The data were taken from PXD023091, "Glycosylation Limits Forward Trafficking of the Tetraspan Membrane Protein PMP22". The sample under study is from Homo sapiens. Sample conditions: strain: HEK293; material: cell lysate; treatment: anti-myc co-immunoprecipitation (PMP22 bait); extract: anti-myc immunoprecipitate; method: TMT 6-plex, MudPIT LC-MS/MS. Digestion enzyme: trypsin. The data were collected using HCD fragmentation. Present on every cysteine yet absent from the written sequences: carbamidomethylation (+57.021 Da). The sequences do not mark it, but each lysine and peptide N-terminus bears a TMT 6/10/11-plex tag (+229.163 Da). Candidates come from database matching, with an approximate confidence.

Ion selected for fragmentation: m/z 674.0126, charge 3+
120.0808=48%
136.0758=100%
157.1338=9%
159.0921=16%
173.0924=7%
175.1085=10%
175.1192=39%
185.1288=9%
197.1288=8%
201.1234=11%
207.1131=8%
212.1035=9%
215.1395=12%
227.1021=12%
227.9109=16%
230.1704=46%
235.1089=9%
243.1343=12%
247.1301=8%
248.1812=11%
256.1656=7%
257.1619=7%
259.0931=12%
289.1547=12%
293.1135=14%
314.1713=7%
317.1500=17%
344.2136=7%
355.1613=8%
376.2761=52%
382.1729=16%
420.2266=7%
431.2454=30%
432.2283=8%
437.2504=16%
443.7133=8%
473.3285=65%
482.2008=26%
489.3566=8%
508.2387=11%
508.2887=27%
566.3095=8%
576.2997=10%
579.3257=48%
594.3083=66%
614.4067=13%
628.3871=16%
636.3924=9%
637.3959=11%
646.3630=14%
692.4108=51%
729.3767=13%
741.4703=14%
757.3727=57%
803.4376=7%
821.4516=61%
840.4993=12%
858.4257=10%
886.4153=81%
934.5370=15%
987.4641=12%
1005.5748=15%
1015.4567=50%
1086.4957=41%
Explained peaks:
175.1192: y1
437.2504: y3
508.2887: y4
579.3257: y5
692.4108: y6
821.4516: y7
934.5370: y8
1005.5748: y9
344.2136: b1
431.2454: b2
594.3083: b3
757.3727: b4
886.4153: b5
1015.4567: b6
1086.4957: b7
257.1619: y2-NH3
420.2266: y3-NH3
803.4376: y7-H2O
576.2997: b3-H2O
566.3095: a3
729.3767: a4
858.4257: a5
987.4641: a6
157.1338: int(AL-CO)
185.1288: int(AL)
207.1131: int(AY-CO)
215.1395: int(LE-CO)
235.1089: int(AY)
243.1343: int(LE)
256.1656: int(LAA)
259.0931: int(EE)
293.1135: int(YE)
314.1713: int(EAL)
136.0758: Imm-Y
230.1704: whole tag
Sequence: NSYYEEALELAAYVR
Confidence in the match: confident
Modifications: only the fixed ones
Formula: C89[13C]4H139N20[15N]O29
Calculated monoisotopic mass: 2019.0152 Da
Explained intensity: 66%
Backbone bonds with an ion: 13 of 14
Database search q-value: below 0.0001
Species: Homo sapiens